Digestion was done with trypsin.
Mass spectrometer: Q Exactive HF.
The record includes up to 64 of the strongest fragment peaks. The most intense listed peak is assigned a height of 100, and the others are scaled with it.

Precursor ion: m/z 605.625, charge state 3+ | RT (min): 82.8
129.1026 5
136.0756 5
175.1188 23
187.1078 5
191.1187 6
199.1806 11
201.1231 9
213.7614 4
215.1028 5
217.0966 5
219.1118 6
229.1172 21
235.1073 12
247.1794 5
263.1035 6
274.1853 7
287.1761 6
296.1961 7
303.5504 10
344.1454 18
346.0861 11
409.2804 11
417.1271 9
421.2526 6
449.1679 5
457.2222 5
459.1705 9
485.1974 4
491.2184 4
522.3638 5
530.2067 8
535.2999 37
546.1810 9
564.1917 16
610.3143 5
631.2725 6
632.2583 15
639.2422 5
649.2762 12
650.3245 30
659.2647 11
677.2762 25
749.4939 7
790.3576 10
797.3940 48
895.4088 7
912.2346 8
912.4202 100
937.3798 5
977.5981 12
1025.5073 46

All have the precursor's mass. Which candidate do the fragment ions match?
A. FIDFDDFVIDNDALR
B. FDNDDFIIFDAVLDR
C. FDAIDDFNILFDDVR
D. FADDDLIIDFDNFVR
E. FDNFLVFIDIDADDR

Best fit: D
Looking at matched b and y ions, we get 1 for A, 3 for B, 4 for C, 13 for D and 2 for E.

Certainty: 99%
Interpreted peaks: 175.12 y1+, 274.19 y2+, 421.25 y3+, 535.30 y4+, 650.32 y5+, 797.39 y6+, 912.42 y7+, 1025.51 y8+, 219.11 b2+, 449.17 b4+, 564.19 b5+, 677.28 b6+, 790.36 b7+, 895.41 y7-NH3+, 546.18 b5-H2O+, 659.26 b6-H2O+, 191.12 a2+, 201.12 internal-DL-CO, 229.12 internal-DL, 235.11 internal-DF-CO, 263.10 internal-DF, 344.15 internal-DDL, 346.09 internal-DDD, 417.13 internal-ADDD, 459.17 internal-DDDL